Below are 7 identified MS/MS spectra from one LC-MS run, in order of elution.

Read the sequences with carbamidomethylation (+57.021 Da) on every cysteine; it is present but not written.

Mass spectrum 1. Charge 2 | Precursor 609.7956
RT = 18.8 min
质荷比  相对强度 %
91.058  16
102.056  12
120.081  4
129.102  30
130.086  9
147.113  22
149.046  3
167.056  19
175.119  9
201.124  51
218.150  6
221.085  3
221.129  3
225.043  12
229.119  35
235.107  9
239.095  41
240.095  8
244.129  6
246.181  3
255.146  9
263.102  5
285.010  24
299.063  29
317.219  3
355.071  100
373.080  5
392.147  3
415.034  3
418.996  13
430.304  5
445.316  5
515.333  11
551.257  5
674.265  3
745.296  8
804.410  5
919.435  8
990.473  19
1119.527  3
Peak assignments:
ion	m/z
y1 +K	147.113
y2 +V	246.181
y3 +A	317.219
y4 +K	445.316
y7 +EN[+0.9840]D	804.410
y8 +D	919.435
y9 +A	990.473
y10 +E	1119.527
b2 +VE	229.119
y1-H2O	129.102
y1-NH3	130.086
y10-H2O++	551.257
a2	201.124
imm. E	102.056
ID: VEADEN[+0.9840]DKAVK, probability 90%
Monoisotopic mass: 1217.5776 Da; Protein match: Heat shock protein 83-1 (LMXM_32_0312, E9B3L2); Residues whose order the peaks leave open: E5-D7

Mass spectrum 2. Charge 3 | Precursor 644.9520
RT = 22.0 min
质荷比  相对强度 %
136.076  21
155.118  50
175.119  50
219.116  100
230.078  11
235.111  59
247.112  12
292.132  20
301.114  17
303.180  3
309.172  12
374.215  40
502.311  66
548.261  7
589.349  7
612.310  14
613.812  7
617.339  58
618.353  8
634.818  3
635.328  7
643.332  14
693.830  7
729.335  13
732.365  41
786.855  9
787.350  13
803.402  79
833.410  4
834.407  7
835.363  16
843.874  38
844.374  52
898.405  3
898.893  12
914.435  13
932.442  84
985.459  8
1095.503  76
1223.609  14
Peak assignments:
ion	m/z
y1 +R	175.119
y2 +Q	303.180
y3 +A	374.215
y4 +K	502.311
y5 +D	617.339
y5++	309.172
y6 +D	732.365
y7 +A	803.402
y8 +E	932.442
y9 +Y	1095.503
y9++	548.261
y10 +K	1223.609
y10++	612.310
y11++ +M[+31.9898]	693.830
y12++ +A	729.335
y13++ +D	786.855
y14++ +N	843.874
b2 +M[+15.9949]V	247.112
y8-H2O	914.435
y14-NH3++	835.363
a2	219.116
internal ND	230.078
internal M[+31.9898]K	292.132
internal NDA	301.114
imm. Y	136.076
y14++ M+1	844.374
ID: M[+15.9949]VNDAM[+31.9898]KYEADDKAQR, probability 90%
Monoisotopic mass: 1931.8353 Da; Residues whose order the peaks leave open: M1-V2

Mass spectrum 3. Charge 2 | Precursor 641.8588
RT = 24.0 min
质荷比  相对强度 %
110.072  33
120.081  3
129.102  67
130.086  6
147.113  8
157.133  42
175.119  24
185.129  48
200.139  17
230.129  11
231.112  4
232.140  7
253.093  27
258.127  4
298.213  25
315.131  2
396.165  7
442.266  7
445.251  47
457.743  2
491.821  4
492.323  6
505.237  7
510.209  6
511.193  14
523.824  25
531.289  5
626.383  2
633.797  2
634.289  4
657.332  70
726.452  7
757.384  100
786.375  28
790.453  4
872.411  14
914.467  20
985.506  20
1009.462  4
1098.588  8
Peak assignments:
ion	m/z
y1 +R	175.119
y4 +GVN	445.251
y6 +PN[+0.9840]	657.332
y7 +E	786.375
y8 +K	914.467
y8++	457.743
y9 +A	985.506
y10 +L	1098.588
b2 +AI	185.129
b3 +L	298.213
b6 +AKE	626.383
a2	157.133
internal AK	200.139
internal LAKE	442.266
ID: AILAKEPN[+0.9840]GVNR, probability 98%
Monoisotopic mass: 1281.7041 Da; Protein match: NAD-specific glutamate dehydrogenase (LMXM_15_1010, E9AQA0); Residues whose order the peaks leave open: A1-I2, P7-N8, G9-N11

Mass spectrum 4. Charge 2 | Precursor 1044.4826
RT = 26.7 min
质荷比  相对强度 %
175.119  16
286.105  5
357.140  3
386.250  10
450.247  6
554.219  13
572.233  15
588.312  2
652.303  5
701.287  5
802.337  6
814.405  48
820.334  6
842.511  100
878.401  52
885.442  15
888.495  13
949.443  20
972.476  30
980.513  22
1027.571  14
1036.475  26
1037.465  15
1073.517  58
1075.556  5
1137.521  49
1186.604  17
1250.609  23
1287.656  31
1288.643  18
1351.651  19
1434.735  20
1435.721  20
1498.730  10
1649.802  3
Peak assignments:
ion	m/z
y1 +R	175.119
y3 +M[+15.9949]K	450.247
y5 +SD	652.303
y7 +PE	878.401
y8 +A	949.443
y9 +S	1036.475
y10 +T	1137.521
y11 +I	1250.609
y12 +T	1351.651
y13 +F	1498.730
y3-CH4SO	386.250
y5-CH4SO	588.312
y7-CH4SO	814.405
y8-CH4SO	885.442
y9-CH4SO	972.476
y10-CH4SO	1073.517
y11-CH4SO	1186.604
y12-CH4SO	1287.656
y16-CH4SO	1649.802
b3-H2O	286.105
b4-H2O	357.140
b7-H2O	572.233
b9-H2O	820.334
ID: ESSAGGTFTITSAPESDM[+15.9949]KR, probability 99%
Monoisotopic mass: 2086.9477 Da; Protein match: Heat shock protein 83-1 (LMXM_32_0312, E9B3L2); Residues whose order the peaks leave open: E1-T7, P14-E15, S16-D17, M18-K19

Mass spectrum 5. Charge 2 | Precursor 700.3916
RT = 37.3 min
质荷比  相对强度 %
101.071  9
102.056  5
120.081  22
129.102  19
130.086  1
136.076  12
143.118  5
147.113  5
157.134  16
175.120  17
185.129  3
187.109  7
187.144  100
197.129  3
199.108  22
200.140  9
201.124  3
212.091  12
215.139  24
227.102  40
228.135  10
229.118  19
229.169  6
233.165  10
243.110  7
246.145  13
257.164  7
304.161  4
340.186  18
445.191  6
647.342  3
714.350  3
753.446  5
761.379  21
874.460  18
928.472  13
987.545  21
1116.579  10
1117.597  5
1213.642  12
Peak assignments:
ion	m/z
y1 +R	175.120
y2 +E	304.161
y5 +TLE	647.342
y6 +N	761.379
y7 +L	874.460
y8 +L	987.545
y9 +E	1116.579
y10 +P	1213.642
b2 +AI	185.129
a2	157.134
internal IPE	340.186
imm. E	102.056
ID: AIPELLNTLEER isolated at M+2, probability 99%
Monoisotopic mass: 1396.7562 Da; Protein match: TOG domain-containing protein (LMXM_18_0820, E9ARL9); Residues whose order the peaks leave open: A1-I2, T8-E10

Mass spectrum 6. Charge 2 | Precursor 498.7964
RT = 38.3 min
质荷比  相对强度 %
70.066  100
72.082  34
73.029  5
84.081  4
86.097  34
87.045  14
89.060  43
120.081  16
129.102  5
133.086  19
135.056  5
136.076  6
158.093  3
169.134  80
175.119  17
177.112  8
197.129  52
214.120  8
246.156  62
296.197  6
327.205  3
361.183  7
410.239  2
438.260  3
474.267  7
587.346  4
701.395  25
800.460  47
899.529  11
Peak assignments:
ion	m/z
y1 +R	175.119
y2 +A	246.156
y3 +D	361.183
y4 +L	474.267
y5 +I	587.346
y6 +N	701.395
y7 +V	800.460
y8 +V	899.529
b2 +PV	197.129
b3 +V	296.197
b4 +N	410.239
y1-NH3	158.093
a2	169.134
internal VN	214.120
imm. P	70.066
imm. V	72.082
imm. L/I	86.097
ID: PVVNILDAR, probability 99%
Monoisotopic mass: 995.5764 Da; Protein match: H(+)-exporting diphosphatase (LMXM_30_1220, E9B1S0); Residues whose order the peaks leave open: none

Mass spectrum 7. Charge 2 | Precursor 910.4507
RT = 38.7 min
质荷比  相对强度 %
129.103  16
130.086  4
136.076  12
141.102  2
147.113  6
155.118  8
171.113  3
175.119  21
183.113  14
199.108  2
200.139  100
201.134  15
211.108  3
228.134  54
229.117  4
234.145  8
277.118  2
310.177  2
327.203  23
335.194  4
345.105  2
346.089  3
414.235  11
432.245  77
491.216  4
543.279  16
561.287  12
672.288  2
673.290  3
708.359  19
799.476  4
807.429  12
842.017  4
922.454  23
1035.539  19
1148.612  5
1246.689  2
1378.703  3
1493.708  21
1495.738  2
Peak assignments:
ion	m/z
y1 +K	147.113
y2 +S	234.145
y3 +T	335.194
y4 +P	432.245
y5 +E	561.287
y6 +F	708.359
y7 +V	807.429
y8 +D	922.454
y9 +I	1035.539
y10 +I	1148.612
y13 +DN[+0.9840]D	1493.708
b2 +NL	228.134
b3 +V	327.203
b6 +DN[+0.9840]D	672.288
y1-H2O	129.103
y1-NH3	130.086
y4-H2O	414.235
y5-H2O	543.279
b2-NH3	211.108
b3-NH3	310.177
a2	200.139
internal PT-CO	171.113
internal PT	199.108
internal DI	229.117
internal FE	277.118
internal DN[+0.9840]D	346.089
internal DVFE	491.216
ID: NLVDN[+0.9840]DIIDVFEPTSK, probability 90%
Monoisotopic mass: 1818.8887 Da; Protein match: arginine--tRNA ligase (LMXM_27_1310, E9AZ37); Residues whose order the peaks leave open: N1-L2, D4-D6

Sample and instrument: Sample origin: Leishmania mexicana MHOM/GT/2001/U1103. The sample: run type: fraction series; time: promastigote stage; material: deflagellated cell bodies; extract: detergent-soluble (1% octylglucoside supernatant); fraction: gel slice 3. Proteins were subjected to digestion with trypsin. Mass spectrometer: Q Exactive.